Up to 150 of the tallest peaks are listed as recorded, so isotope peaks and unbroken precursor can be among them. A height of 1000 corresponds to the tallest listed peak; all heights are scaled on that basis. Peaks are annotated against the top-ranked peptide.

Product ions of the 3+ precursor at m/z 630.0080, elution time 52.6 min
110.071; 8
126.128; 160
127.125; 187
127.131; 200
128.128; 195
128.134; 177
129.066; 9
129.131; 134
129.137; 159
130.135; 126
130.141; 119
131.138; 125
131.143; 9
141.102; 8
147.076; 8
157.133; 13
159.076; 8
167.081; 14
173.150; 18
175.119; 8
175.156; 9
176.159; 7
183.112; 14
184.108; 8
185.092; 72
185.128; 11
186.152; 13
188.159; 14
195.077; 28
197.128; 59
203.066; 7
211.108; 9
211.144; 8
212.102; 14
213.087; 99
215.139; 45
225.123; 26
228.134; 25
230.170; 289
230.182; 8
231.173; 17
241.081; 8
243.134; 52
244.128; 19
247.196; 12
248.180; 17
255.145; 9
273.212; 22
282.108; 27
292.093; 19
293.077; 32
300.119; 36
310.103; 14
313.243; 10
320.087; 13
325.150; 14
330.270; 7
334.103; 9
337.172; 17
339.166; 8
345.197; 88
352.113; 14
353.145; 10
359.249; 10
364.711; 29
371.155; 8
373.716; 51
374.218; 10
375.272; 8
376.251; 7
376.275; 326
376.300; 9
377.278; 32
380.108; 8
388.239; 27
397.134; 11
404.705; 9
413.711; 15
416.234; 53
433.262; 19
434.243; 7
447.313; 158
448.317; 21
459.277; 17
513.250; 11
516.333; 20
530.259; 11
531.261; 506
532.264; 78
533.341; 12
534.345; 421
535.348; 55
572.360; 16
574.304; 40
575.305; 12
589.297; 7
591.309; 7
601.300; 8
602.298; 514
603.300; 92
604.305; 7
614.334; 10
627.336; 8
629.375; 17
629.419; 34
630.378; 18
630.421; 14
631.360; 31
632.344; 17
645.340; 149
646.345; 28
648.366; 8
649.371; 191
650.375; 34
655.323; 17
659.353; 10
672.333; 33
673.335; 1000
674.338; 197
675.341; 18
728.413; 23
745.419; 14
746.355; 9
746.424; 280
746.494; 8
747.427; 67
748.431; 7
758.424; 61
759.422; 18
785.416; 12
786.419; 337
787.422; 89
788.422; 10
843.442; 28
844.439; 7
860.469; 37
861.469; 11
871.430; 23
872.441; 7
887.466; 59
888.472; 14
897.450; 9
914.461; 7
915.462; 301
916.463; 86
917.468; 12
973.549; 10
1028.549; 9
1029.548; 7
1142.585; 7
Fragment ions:
126.13 → tag reporter
127.13 → tag reporter
127.13 → tag reporter
128.13 → tag reporter
128.13 → tag reporter
129.13 → tag reporter
129.14 → tag reporter
130.14 → tag reporter
130.14 → tag reporter
131.14 → tag reporter
131.14 → tag reporter
157.13 → internal AL-CO
159.08 → internal SA
184.11 → internal NP-CO
185.09 → internal PD-CO
185.13 → internal AL
203.07 → internal DS
212.10 → internal NP
213.09 → internal PD
215.14 → internal LE-CO
225.12 → internal LE-H2O
228.13 → internal IN
230.17 → whole tag
231.17 → whole tag+i
243.13 → internal LE
282.11 → internal PDS-H2O
300.12 → internal PDS
345.20 → b(1)
359.25 → y(1)-NH3
364.71 → y(5)-H2O²⁺
371.16 → internal PDSA
373.72 → y(5)²⁺
374.22 → y(5)²⁺+i
376.28 → y(1)
377.28 → y(1)+i
388.24 → a(2)
416.23 → b(2)
447.31 → y(2)
448.32 → y(2)+i
513.25 → b(3)-H2O
516.33 → y(3)-H2O
531.26 → b(3)
532.26 → b(3)+i
534.35 → y(3)
535.35 → y(3)+i
574.30 → a(4)
575.31 → a(4)+i
602.30 → b(4)
603.30 → b(4)+i
604.31 → b(4)+2i
631.36 → y(4)-H2O
632.34 → y(4)-NH3
645.34 → a(5)
646.35 → a(5)+i
649.37 → y(4)
650.38 → y(4)+i
655.32 → b(5)-H2O
673.34 → b(5)
674.34 → b(5)+i
675.34 → b(5)+2i
728.41 → y(5)-H2O
746.42 → y(5)
747.43 → y(5)+i
748.43 → y(5)+2i
758.42 → a(6)
759.42 → a(6)+i
786.42 → b(6)
787.42 → b(6)+i
788.42 → b(6)+2i
843.44 → y(6)-NH3
844.44 → y(6)-NH3+i
860.47 → y(6)
861.47 → y(6)+i
887.47 → a(7)
888.47 → a(7)+i
897.45 → b(7)-H2O
915.46 → b(7)
916.46 → b(7)+i
917.47 → b(7)+2i
973.55 → y(7)
1028.55 → b(8)
1029.55 → b(8)+i
1142.59 → b(9)
Best match: [TMT6plex]-DADAALEINPDSAK[TMT6plex] [99%]
Mods: a TMT 6/10/11-plex tag on the N-terminus and a TMT 6/10/11-plex tag on K14; Formula: C75[13C]8H136N18[15N]2O29; Precursor error: +1.6 ppm; Bonds covered: 13 of 13; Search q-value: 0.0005; Source protein: STI1 domain-containing protein (KIW84_042089, A0A9D4XES0); Residues: 170-183; Protein's organism: Pisum sativum

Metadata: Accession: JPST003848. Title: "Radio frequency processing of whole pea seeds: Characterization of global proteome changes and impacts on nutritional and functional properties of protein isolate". The sample originates from Lathyrus oleraceus subsp. oleraceus. The sample: material: seed protein isolate. Digest: trypsin. Instrument and fragmentation method: Q Exactive, HCD.